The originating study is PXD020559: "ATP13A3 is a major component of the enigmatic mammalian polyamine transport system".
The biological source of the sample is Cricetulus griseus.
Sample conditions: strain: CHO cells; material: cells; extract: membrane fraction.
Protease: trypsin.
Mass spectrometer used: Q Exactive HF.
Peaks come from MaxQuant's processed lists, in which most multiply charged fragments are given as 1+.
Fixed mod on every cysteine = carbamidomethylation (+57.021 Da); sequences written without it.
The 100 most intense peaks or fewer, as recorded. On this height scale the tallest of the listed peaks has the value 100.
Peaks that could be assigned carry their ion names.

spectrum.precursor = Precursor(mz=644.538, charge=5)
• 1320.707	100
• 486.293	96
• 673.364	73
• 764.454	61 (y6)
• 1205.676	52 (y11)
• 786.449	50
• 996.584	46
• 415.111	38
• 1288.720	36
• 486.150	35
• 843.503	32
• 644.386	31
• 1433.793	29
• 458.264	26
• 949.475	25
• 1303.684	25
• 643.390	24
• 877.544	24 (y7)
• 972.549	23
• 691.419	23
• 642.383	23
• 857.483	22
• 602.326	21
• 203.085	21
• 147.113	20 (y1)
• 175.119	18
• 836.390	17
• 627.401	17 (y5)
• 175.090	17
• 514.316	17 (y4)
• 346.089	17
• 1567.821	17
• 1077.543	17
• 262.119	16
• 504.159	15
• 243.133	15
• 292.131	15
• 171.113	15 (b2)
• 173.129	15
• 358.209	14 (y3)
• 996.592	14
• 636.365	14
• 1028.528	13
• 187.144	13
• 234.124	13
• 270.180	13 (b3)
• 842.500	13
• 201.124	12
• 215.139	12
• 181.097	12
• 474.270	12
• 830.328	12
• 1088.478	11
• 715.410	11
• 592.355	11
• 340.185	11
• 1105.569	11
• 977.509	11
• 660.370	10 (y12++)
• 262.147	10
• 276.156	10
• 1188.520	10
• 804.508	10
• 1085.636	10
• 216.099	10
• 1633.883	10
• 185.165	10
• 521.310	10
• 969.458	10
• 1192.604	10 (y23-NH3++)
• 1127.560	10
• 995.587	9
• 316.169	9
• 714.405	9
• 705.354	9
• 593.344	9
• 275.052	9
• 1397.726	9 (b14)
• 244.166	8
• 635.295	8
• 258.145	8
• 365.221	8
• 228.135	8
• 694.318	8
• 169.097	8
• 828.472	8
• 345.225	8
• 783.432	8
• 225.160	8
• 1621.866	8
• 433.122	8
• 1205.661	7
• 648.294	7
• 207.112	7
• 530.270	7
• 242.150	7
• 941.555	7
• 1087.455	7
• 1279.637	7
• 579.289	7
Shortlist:
* IGVFNTSVGSHLGQNSSTLNGGDVIHLRPNK | 0.90
PTMs: none
Elemental formula: C138H224N44O45
Share of listed intensity explained: 15%
Bond coverage: 11 of 30
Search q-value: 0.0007
Precursor neutral mass: 3217.654 Da